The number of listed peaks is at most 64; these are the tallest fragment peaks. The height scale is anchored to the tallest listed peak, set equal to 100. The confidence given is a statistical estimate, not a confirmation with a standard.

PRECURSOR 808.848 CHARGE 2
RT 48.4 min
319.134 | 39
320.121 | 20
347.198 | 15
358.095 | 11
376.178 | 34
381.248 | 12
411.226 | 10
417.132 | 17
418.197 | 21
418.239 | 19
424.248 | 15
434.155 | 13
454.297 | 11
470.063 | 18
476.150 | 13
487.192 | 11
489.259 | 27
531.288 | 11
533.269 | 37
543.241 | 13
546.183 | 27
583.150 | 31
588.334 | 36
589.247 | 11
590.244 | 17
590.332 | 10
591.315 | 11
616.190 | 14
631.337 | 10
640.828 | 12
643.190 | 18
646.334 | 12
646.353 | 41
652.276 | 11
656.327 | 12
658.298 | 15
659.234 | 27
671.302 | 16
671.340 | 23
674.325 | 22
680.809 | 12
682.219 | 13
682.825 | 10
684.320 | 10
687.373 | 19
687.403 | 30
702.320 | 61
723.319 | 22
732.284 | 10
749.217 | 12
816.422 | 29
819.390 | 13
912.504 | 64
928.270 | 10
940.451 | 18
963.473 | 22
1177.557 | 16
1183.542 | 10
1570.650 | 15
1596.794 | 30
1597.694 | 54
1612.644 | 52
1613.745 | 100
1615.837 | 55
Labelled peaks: y3 +ATR 347.20, y4 +A 418.24, y5 +D 533.27, y6 +L 646.35, y8 +MY 940.45, y10 +EN 1183.54, y12++ +FD 723.32, b3 +NGF 319.13, b5-NH3 546.18, b6-H2O 659.23
Top hit: NGFDENMYLDAATR
Confidence: high
Also possible: none in contention
PTMs: none
Neutral mass: 1615.681 Da
Residues whose order the peaks leave open: N1-G2, E5-N6, M7-Y8, A12-R14

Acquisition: Enzyme: trypsin.